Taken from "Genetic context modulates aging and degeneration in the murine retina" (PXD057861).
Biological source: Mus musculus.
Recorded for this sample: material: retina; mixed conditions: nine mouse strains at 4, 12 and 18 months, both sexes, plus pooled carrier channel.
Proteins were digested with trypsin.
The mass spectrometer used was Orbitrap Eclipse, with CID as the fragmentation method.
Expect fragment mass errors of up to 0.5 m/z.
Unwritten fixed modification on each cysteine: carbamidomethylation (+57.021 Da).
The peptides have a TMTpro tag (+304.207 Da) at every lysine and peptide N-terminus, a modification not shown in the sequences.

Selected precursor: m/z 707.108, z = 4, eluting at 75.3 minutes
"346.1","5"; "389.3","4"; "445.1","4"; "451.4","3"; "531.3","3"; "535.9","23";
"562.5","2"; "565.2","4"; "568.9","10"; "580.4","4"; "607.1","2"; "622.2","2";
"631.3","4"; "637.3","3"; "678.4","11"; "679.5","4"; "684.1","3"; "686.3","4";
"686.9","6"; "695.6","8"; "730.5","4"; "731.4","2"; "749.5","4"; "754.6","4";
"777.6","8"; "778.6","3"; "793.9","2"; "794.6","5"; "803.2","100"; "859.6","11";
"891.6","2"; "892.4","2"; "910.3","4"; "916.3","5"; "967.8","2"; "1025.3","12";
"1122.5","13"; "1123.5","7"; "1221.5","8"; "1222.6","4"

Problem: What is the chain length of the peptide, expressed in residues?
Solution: The peptide has 19 residues.

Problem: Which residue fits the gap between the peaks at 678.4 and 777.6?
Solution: The peaks are 99.2 apart, matching valine (V) with residue mass 99.1.

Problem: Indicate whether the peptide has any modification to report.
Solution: No, none.

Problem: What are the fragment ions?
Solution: {"451.4": "y1 +K", "580.4": "y2 +E", "637.3": "y8 2+", "803.2": "y11 2+ +PSF", "535.9": "y11 3+", "1025.3": "y15 2+", "565.2": "b2 +ME", "678.4": "b3 +I", "777.6": "b4 +V", "892.4": "b5 +D", "1122.5": "b7 +DD", "1221.5": "b8 +V", "568.9": "y12 3+ or y7 2+", "679.5": "b3 iso1", "778.6": "b4 iso1", "1222.6": "b8 iso1"}

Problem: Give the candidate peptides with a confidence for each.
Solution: MEIVDDDVPSFHAHGYQEK (99%)